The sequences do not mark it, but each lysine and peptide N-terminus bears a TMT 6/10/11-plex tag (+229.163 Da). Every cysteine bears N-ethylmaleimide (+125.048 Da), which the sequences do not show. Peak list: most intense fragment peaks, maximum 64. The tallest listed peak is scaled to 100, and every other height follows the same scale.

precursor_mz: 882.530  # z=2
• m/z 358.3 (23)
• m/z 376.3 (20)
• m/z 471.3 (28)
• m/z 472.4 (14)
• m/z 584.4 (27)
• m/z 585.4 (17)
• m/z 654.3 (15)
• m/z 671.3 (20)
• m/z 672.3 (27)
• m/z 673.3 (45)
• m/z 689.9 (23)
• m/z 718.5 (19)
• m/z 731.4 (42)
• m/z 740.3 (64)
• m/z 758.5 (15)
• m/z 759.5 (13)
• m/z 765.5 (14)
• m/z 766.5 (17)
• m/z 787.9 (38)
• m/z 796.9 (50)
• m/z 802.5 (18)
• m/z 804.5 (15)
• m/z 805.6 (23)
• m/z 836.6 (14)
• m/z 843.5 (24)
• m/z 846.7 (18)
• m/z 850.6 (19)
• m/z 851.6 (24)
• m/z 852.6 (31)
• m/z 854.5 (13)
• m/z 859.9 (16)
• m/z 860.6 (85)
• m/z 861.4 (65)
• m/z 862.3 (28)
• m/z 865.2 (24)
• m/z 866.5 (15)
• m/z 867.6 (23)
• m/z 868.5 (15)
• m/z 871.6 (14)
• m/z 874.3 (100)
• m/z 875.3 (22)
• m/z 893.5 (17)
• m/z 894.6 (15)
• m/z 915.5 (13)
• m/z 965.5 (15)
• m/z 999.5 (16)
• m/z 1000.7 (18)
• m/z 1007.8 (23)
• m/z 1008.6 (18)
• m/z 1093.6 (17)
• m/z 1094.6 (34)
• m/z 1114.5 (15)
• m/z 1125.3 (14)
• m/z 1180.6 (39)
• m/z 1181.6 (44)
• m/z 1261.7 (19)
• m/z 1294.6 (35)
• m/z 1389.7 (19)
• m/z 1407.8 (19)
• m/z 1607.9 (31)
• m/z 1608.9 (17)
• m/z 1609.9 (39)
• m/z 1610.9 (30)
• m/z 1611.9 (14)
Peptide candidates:
1. GALLSSIQNFQK - 99%
Molecular formula: C74[13C]8H136N18[15N]2O22
Theoretical neutral mass: 1763.0347 Da
Explained intensity: 15%
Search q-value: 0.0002
Neutral mass: 1763.045 Da
Residues whose order the peaks leave open: G1-L3, N9-Q11
Explained peaks:
mz,ion
376.3,y(1)
765.5,y(4)
893.5,y(5)
1093.6,y(7)
1180.6,y(8)
471.3,b(3)
584.4,b(4)
671.3,b(5)
758.5,b(6)
871.6,b(7)
999.5,b(8)
358.3,b(2) or y(1)-18

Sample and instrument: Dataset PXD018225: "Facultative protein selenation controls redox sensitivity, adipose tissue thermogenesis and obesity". Origin (species): Mus musculus. The digest was prepared with trypsin. Spectra were acquired by CID fragmentation; the instrument was LTQ Orbitrap Velos. The fragment scans are low resolution (about ±0.5 m/z).